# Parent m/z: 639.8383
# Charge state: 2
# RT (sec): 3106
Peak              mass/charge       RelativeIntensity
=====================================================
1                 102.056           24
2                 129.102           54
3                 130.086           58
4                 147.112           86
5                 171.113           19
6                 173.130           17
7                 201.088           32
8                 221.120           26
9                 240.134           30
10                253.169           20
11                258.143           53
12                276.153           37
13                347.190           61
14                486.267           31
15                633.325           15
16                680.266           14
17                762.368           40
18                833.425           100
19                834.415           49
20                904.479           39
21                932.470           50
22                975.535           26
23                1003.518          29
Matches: {"IRTDFEAVAEK": "99%"}
Chemical formula: C56H91N15O19; Calculated monoisotopic mass: 1277.6616 Da; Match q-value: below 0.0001; From protein: Serine--tRNA ligase (serS, Q04M63); Position in protein: 7-17; Organism: Streptococcus pneumoniae; Neutral mass: 1277.662 Da; Residues the ladder does not order: I1-D4
Peak identities:
102.056 immonium E
129.102 y1-H2O
130.086 y1-NH3
147.112 y1
171.113 internal-AV
253.169 b2-NH3
258.143 y2-H2O
276.153 y2
347.190 y3
486.267 b4
633.325 b5
762.368 b6
833.425 b7
904.479 a8
932.470 b8
1003.518 b9

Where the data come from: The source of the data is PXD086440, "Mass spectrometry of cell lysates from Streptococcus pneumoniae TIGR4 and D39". Species listed for the study: Streptococcus pneumoniae TIGR4 and Streptococcus pneumoniae D39. Recorded for this sample: strain: D39; genotype: wild type; material: cell lysate; extract: size-exclusion fractions 4-5, >10 kDa, SDS-PAGE band. Proteins were subjected to digestion with trypsin. Data acquired on Q Exactive HF.